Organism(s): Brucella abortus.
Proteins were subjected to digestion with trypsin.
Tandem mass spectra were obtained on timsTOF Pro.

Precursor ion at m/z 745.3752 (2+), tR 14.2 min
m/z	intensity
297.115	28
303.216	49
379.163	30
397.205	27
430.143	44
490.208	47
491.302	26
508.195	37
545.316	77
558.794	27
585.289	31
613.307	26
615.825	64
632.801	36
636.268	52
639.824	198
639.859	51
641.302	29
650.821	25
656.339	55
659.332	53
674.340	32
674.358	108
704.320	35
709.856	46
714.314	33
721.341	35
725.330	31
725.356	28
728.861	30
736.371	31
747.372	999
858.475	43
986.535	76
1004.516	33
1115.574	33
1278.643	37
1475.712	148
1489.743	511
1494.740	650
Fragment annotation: y4 at 491.302, y9 at 1004.516, y12 2+ at 659.332, y13 2+ at 709.856, b7 at 656.339, y12-NH3 2+ at 650.821, prec-H2O 2+ at 736.371, prec at 1489.743
Proposed peptides: {"ATQGQGLMPDKTSR": "fairly high"}
Mods: none
Precursor mass error: +0.2 ppm
Intensity explained: 20%
Backbone bonds with an ion: 5 of 13
Protein match: S-(hydroxymethyl)glutathione dehydrogenase (BruAb1_0127, Q57FP2)
Position in protein: 111-124
Protein's organism: Brucella abortus
Precursor neutral mass: 1488.736 Da
Order not shown by the fragments: Q3-Q5, G6-L7, M8-D10, K11-R14